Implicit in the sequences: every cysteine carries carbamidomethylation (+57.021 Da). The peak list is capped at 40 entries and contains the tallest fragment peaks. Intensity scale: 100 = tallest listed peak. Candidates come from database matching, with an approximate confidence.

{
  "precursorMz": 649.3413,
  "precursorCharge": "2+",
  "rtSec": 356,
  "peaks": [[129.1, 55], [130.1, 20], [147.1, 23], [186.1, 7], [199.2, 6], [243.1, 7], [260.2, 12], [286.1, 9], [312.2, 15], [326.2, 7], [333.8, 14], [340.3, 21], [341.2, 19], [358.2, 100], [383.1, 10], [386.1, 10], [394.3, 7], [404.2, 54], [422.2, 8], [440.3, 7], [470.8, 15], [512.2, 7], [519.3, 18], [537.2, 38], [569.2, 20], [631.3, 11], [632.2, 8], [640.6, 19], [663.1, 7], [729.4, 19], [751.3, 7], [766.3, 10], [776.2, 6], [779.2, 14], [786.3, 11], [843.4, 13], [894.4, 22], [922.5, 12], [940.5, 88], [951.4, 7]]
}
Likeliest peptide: KGGDPGGPLDGSLK (confidence 0.99)
Modifications: none | Monoisotopic mass: 1296.6674 Da | Precursor mass error: +0.5 ppm | Cleavages seen: 11 of 13 | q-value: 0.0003 | Residues the ladder does not order: K1-G2, G3-D4
Labelled peaks: 147.1 y1, 260.2 y2, 404.2 y4, 519.3 y5, 729.4 y7, 786.3 y8, 843.4 y9, 422.2 y9++, 940.5 y10, 470.8 y10++, 186.1 b2, 358.2 b4, 512.2 b6, 569.2 b7, 333.8 b8++, 779.2 b9, 894.4 b10, 951.4 b11, 129.1 y1-H2O, 386.1 y4-H2O, 922.5 y10-H2O, 340.3 b4-H2O, 751.3 a9, 640.6 p-H2O++

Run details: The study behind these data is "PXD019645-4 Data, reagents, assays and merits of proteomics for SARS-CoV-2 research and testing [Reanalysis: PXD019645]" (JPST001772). The enzyme used for digestion was trypsin. Source instrument: Orbitrap Fusion Lumos. Fragments were measured at unit resolution, so match them within 0.5 m/z.